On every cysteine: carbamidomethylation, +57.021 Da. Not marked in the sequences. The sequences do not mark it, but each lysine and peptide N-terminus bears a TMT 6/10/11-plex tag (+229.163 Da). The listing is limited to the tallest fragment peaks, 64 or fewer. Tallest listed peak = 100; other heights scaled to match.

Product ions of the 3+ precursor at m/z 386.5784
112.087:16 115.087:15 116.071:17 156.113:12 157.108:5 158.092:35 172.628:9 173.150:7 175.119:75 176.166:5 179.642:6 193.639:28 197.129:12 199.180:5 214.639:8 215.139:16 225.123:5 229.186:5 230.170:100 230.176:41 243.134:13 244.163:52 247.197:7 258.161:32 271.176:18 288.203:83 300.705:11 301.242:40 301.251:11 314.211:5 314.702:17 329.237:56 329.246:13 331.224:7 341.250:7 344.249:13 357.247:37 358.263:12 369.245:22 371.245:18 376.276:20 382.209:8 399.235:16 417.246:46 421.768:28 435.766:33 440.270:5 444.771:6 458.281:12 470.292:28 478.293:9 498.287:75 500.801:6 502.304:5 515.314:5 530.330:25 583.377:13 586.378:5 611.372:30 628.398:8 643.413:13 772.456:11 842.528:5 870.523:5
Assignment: RELLELR (prob. 50%) / RELIELR (prob. 50%)
Observed mass: 1156.713 Da
Interpreted peaks, taking the likeliest candidate: 230.170 tag ion; 288.203 y(2); 175.119 y(1); 498.287 b(2)-NH3; 417.246 y(3); 158.092 y(1)-NH3; 435.766 b(5)++; 258.161 b(2)++; 611.372 b(3)-NH3; 193.639 b(1)++; 530.330 y(4); 271.176 y(2)-NH3; 371.245 b(4)++; 314.702 b(3)++; 112.087 imm. R-NH3; 215.139 EL-CO internal; 399.235 y(3)-H2O; 243.134 EL internal; 643.413 y(5); 772.456 y(6); 628.398 b(3); 157.108 y(1)-H2O; 515.314 b(2); 870.523 b(5); 842.528 a(5); 225.123 EL-H2O internal

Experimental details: The sample was taken from Homo sapiens. Human cells were infected with SARS-CoV-2 and their proteome and translatome were profiled at 2, 6, 10 and 24 hours after infection. Samples were multiplexed with TMT labelling, with a bridge channel of control sample, and the pooled multiplex was fractionated by high-pH reversed-phase chromatography. Experimental condition: run type: fraction series; material: cells; fraction: 4. Protease: trypsin. Note that the data were acquired on Q Exactive HF with HCD fragmentation.